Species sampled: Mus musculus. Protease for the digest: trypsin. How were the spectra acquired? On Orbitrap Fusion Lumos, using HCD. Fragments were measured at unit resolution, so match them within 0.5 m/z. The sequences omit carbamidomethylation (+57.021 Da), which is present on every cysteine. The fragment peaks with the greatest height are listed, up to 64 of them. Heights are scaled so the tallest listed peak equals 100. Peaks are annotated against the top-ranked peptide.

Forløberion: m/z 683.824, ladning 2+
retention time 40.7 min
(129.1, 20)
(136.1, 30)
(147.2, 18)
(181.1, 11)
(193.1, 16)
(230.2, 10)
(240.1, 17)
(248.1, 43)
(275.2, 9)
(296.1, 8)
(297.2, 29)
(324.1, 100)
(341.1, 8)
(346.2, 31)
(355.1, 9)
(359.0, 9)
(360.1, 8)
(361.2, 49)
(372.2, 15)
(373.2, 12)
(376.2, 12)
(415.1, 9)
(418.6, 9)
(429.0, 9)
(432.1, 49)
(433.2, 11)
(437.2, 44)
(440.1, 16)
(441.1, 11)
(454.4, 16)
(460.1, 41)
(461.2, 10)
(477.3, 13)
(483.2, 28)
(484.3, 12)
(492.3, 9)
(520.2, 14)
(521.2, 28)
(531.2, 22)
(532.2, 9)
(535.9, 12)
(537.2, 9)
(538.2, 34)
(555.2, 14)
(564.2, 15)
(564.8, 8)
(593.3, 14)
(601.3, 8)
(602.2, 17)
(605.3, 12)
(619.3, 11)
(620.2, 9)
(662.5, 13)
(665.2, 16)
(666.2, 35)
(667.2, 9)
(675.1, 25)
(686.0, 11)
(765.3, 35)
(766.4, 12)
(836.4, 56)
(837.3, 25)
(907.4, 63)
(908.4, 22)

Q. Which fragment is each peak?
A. 147.2 y1, 275.2 y2, 376.2 y3, 477.3 y4, 605.3 y5, 765.3 y6, 836.4 y7, 907.4 y8, 454.4 y8^2, 535.9 y9^2, 564.2 y10^2, 240.1 b2, 297.2 b3, 460.1 b4, 531.2 b5, 602.2 b6, 432.1 a4, 136.1 immonium Y, 461.2 b4 M+1, 532.2 b5 M+1, 766.4 y6 M+1, 837.3 y7 M+1, 908.4 y8 M+1

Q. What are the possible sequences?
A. (pyro)-QQGYAACQTTKK
Posterior probability: 0.99

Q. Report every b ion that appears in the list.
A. b2, b3, b4, b5 and b6.